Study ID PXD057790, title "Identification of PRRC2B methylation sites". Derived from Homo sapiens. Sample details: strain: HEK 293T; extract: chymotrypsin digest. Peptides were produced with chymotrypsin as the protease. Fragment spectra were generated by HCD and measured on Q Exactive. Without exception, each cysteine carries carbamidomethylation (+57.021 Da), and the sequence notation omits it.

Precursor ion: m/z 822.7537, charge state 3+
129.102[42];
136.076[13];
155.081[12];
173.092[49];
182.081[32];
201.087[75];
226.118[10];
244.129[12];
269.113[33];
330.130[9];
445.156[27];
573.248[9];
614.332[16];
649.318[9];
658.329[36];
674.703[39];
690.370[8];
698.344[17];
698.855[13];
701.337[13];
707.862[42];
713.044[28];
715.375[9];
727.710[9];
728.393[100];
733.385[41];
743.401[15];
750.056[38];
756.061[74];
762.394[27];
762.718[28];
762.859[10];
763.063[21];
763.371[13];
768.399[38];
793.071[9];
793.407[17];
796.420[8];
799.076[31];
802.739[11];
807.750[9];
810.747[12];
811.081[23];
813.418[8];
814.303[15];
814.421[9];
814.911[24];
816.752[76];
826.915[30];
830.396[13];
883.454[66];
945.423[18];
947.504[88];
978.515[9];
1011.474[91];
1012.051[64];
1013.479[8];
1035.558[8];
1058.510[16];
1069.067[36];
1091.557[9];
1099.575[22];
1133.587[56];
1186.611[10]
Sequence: AEEDKKLKERIDTRNELESY
Confidence: confident
Bond coverage: 14 of 19
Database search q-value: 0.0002
Protein: Endoplasmic reticulum chaperone BiP (HSPA5, P11021)
Residues: 549-568
Protein's organism: Homo sapiens
Observed mass: 2465.239 Da
Fragment matches:
imm. Y: 136.076
a2: 173.092
y1: 182.081
b2: 201.087
internal DK: 244.129
y2: 269.113
b3: 330.130
b4: 445.156
b5: 573.248
b10 2+: 614.332
y11 2+: 698.344
y17 3+: 713.044
b12 2+: 728.393
y18 3+: 756.061
y12 2+: 762.859
b7-H2O: 796.420
y19 3+: 799.076
b7: 814.421
prec-H2O 3+: 816.752
y13 2+: 826.915
y14 2+: 883.454
y15 2+: 947.504
b16 2+: 978.515
y8: 1011.474
y17 2+: 1069.067
b18 2+: 1099.575
y18 2+: 1133.587